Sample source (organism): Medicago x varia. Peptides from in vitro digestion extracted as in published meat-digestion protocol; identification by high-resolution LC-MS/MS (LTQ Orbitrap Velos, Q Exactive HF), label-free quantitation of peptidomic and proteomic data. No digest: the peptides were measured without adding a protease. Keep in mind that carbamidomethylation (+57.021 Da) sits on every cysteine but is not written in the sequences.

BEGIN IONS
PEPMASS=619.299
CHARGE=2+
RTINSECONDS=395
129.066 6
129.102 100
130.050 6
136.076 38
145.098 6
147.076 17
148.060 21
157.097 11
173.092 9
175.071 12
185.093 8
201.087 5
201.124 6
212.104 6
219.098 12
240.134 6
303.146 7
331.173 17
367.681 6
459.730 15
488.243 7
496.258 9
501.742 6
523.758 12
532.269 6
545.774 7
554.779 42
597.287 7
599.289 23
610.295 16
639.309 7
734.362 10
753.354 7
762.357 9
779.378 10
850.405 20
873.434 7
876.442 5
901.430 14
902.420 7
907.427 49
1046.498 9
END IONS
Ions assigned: {"y1+": 148.060, "y2+": 219.098, "y5+": 639.309, "y6+": 753.354, "y7+": 850.405, "y8+": 907.427, "y9++": 532.269, "b2+": 175.071, "b3+": 331.173, "b6+": 599.289, "b7+": 762.357, "b8++": 459.730, "b10++": 545.774, "y1-H2O+": 130.050, "y2-H2O+": 201.087, "y9-NH3+": 1046.498, "y9-NH3++": 523.758, "b8-NH3+": 901.430, "b9-NH3++": 501.742, "a2+": 147.076, "a7+": 734.362, "parent-H2O++": 610.295, "TA-CO internal": 145.098, "TA internal": 173.092, "PN internal": 212.104, "immonium Y": 136.076}
Top hit: SSRGPNYRTAE
Assignment confidence: 99%
Other candidates: -
Protein match: Putative tripeptidyl-peptidase II (11434053, G7L7L3)
Residues: 506-516
Order taken from the database: none